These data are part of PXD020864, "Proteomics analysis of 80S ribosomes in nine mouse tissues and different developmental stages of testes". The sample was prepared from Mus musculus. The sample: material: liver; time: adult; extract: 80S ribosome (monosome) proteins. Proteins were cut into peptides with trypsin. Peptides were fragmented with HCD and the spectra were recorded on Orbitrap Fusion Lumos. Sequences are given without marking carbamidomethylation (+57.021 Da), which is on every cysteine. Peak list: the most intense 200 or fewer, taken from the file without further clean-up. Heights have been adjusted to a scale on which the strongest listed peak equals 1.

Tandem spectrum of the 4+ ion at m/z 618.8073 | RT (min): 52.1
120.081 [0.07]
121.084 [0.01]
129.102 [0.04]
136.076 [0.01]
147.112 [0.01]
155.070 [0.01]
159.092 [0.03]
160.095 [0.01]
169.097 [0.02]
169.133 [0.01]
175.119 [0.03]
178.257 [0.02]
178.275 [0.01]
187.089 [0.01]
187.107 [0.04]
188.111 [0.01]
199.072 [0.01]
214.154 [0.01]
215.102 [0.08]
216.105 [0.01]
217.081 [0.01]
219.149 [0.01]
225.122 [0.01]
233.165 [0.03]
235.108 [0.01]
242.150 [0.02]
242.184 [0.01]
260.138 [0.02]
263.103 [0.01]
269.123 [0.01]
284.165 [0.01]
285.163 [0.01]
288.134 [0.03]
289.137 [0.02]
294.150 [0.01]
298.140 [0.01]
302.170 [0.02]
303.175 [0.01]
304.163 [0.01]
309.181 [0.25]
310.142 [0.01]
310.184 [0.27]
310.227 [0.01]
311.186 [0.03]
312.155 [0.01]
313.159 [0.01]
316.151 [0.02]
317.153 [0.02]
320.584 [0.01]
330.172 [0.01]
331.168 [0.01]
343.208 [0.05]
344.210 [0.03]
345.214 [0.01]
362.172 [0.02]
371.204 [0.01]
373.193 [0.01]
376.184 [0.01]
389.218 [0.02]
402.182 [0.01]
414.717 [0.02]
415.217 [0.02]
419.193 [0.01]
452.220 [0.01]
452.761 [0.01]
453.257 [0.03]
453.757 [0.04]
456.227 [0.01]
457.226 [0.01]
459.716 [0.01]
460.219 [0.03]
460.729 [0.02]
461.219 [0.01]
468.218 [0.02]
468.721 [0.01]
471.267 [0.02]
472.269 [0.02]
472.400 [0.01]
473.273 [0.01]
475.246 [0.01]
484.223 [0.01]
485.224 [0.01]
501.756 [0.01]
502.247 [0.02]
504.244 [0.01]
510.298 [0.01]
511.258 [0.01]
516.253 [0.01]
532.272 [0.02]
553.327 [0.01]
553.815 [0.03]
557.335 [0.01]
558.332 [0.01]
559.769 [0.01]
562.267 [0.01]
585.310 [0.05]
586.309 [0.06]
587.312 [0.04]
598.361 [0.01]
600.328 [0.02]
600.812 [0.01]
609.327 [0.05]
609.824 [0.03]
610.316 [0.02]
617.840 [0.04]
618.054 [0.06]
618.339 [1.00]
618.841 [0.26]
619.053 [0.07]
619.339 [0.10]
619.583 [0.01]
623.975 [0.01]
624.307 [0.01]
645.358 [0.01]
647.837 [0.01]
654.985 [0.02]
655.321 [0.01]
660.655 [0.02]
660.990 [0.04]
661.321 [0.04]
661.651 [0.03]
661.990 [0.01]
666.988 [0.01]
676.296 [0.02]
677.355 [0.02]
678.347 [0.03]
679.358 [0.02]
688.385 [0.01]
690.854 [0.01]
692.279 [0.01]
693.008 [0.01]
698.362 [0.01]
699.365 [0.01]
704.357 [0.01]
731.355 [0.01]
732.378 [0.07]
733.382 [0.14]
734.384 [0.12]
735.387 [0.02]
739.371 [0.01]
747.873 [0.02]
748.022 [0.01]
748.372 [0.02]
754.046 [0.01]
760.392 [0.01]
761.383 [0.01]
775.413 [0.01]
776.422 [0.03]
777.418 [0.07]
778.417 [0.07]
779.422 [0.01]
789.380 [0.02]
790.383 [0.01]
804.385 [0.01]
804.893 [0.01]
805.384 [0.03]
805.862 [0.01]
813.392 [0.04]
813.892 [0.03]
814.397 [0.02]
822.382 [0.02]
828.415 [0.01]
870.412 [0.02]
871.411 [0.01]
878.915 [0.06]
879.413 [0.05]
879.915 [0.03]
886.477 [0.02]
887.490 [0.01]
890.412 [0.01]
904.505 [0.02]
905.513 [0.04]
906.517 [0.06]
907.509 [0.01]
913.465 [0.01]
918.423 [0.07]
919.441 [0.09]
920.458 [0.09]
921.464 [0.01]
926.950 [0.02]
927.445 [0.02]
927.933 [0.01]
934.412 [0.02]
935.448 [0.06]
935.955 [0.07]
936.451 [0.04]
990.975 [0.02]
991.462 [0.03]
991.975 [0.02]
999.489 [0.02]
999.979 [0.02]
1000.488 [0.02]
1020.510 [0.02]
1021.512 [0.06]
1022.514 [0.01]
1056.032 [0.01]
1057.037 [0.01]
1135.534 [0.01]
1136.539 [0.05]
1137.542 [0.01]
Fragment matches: 147.112 = y1 +K | 371.204 = y3 +SH | 598.361 = y5 +KV | 310.184 = y8^3 +SKD | 690.854 = y12^2 | 747.873 = y13^2 +N | 813.392 = y14^2 +M | 878.915 = y15^2 +M | 935.448 = y16^2 +L | 623.975 = y16^3 | 999.489 = y17^2 +Q | 1056.032 = y18^2 +L | 704.357 = y18^3 | 215.102 = b2 +VD | 362.172 = b3 +F | 129.102 = y1-H2O | 739.371 = y13-NH3^2 | 804.385 = y14-H2O^2 | 870.412 = y15-NH3^2 | 926.950 = y16-NH3^2 | 990.975 = y17-NH3^2 | 585.310 = b5-H2O | 699.365 = b6-NH3 | 187.107 = a2 | 373.193 = int. QLM | 376.184 = int. DFL | 389.218 = int. FLQ | 504.244 = int. DFLQ | 120.081 = imm(F) | 121.084 = imm(F)+i | 188.111 = a2+i | 216.105 = b2+i | 624.307 = y16^3+i | 748.372 = y13^2+i | 804.893 = y14-H2O^2+i | 813.892 = y14^2+i | 814.397 = y14^2+2i | 879.413 = y15^2+i | 879.915 = y15^2+2i | 927.445 = y16-NH3^2+i | 935.955 = y16^2+i | 936.451 = y16^2+2i
Best hit: VDFLQLMMNSHNNSKDKVSHK
Certainty: 98%
Modifications: none
Precursor mass error: -2.0 ppm
Explained intensity: 21%
Cleavages seen: 12 of 20
Protein match: Cytochrome P450 3A11 (Cyp3a11, Q64459)
Position in protein: 269-289
Species: Mus musculus
Observed mass: 2471.200 Da
Residues whose order the peaks leave open: V1-D2, S10-N13, S14-D16, K17-V18, S19-H20